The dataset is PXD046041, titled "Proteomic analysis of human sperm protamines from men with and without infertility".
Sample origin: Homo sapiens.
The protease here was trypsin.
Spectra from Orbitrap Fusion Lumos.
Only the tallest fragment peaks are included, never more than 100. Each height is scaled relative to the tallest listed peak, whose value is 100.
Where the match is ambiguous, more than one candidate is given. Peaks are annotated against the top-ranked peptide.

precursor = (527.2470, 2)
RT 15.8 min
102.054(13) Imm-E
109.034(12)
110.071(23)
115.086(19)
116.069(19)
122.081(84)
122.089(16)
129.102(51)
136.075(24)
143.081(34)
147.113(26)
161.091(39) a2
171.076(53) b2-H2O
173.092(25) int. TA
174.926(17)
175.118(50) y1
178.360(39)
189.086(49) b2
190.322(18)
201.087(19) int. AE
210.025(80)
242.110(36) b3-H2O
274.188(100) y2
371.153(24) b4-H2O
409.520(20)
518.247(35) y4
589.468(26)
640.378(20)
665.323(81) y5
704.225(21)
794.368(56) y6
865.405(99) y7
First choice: STAEFQ(deam)DVR - good, 95%
Elemental formula: C44H68N12O18
Precursor mass error: +1.9 ppm
Share of listed intensity explained: 55%
Bond coverage: 6 of 8
Observed mass: 1052.479 Da
Stretches of unproven order: S1-T2, Q6-D7